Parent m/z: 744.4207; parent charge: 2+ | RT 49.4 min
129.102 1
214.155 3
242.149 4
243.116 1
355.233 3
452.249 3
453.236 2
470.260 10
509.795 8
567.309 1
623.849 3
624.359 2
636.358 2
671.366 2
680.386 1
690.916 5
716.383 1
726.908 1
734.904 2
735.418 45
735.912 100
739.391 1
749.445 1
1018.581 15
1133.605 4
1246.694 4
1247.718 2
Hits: {"QLLDPTAIFWRK": "almost certain"}
Modifications: none; Formula: C71H110N18O17; Precursor error: -1.9 ppm; Bond coverage: 8 of 11; Measured neutral mass: 1486.827 Da; Residues whose order the peaks leave open: T6-A7, F9-R11
Peak annotations: y1-H2O (129.10); a2 (214.16); b2 (242.15); b3 (355.23); b4-H2O (452.25); b4-NH3 (453.24); b4 (470.26); y8++ (509.80); b5 (567.31); y10++ (623.85); y4 (636.36); b11++ (671.37); y11++ (680.39); p-H2O++ (735.42); p-NH3++ (735.91); b7 (739.39); y5 (749.45); y8 (1018.58); y9 (1133.61); y10 (1246.69)

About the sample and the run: Conditions of this sample: run type: standard. The experiment used HCD for fragmentation. Origin: chemical peptide synthesis.